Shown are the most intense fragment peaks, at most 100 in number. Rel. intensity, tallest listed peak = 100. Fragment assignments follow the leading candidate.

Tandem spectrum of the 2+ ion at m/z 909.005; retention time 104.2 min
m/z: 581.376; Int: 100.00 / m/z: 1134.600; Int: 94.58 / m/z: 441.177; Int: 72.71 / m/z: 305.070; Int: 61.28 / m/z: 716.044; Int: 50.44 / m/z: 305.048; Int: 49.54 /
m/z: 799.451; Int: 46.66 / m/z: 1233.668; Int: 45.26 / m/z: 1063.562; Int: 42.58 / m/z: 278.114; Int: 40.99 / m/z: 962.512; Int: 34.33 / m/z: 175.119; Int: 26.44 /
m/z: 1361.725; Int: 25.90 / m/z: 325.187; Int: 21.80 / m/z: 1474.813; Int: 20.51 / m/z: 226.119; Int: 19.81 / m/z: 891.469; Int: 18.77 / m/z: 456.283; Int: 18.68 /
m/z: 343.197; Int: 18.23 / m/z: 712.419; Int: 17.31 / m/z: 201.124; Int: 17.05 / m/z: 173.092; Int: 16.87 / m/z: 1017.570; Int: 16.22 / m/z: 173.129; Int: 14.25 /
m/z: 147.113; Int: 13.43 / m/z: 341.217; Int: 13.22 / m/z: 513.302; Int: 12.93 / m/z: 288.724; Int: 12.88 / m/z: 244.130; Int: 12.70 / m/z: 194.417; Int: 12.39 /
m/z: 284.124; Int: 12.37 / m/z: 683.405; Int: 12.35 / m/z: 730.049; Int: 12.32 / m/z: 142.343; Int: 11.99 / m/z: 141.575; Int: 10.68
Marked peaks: y(1) at 175.119 | y(5) at 581.376 | y(6) at 712.419 | y(7) at 799.451 | y(8) at 962.512 | y(9) at 1063.562 | y(10) at 1134.600 | y(11) at 1233.668 | y(12) at 1361.725 | y(13) at 1474.813 | b(3) at 244.130 | b(4) at 343.197 | b(5) at 456.283 | b(7) at 683.405 | b(3)-H2O at 226.119 | b(4)-H2O at 325.187 | int. AT at 173.092 | int. TV-CO at 173.129 | int. TV at 201.124 | int. VLQ at 341.217
Leading candidate: AATVLQVATYSMPPIVR
ID confidence: 99%
PTMs: none
Formula: C82H137N21O23S
Theoretical neutral mass: 1815.9917 Da
Explained intensity: 60%
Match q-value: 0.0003
Source protein: Alpha-1-antitrypsin 1-4 (Serpina1d, Q00897)
Organism: Mus musculus
Measured neutral mass: 1815.995 Da
Cleavage: one end was not made by the enzyme
Order not shown by the fragments: A1-T3, P13-V16

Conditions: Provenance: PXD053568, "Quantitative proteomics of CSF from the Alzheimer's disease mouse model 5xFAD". Source species: Mus musculus. Sample conditions: material: cerebrospinal fluid. Digestion of the proteins employed trypsin. Instrument: Q Exactive HF (fragmentation by HCD).